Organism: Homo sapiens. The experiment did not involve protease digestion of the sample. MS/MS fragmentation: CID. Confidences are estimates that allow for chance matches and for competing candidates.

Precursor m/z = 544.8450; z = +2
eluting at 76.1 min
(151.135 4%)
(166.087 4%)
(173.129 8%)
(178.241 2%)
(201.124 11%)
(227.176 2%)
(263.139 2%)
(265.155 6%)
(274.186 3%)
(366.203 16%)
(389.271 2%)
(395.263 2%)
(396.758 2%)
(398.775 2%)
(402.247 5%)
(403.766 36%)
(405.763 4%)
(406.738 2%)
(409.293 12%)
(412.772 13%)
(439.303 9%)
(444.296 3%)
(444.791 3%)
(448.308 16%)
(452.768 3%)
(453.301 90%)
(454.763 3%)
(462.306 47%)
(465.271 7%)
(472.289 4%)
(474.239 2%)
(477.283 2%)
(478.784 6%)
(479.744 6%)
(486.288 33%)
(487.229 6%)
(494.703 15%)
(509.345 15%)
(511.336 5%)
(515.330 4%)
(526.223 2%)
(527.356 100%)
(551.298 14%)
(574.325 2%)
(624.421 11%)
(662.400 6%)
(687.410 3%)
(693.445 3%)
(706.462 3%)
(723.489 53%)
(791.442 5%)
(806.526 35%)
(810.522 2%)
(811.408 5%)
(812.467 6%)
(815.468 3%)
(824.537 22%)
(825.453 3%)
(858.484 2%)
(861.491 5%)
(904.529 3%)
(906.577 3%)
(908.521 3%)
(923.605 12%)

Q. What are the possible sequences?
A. QRLLLVTVF (confidence 0.99)

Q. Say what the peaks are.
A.
166.09: y1+
173.13: internal VT-CO
201.12: internal VT
227.18: internal LL
265.16: y2+
366.20: y3+
403.77: b7-H2O++
412.77: b7++
453.30: b8-H2O++
462.31: b8++
465.27: y4+
511.34: b4+
624.42: b5+
706.46: b6-NH3+
723.49: b6+
806.53: b7-H2O+
824.54: b7+
906.58: b8-NH3+
923.61: b8+

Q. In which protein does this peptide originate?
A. Probable E3 ubiquitin-protein ligase HERC1 (HERC1, Q15751), residues 1751 to 1759.

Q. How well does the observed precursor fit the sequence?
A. The calculated m/z is 544.8450, so the error is +0.1 ppm.

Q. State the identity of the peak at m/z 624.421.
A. m/z 624.421 is identified as b5+, representing the first 5 residues (QRLLL), charge 1+.

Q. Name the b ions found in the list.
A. b4, b5, b6, b7 and b8.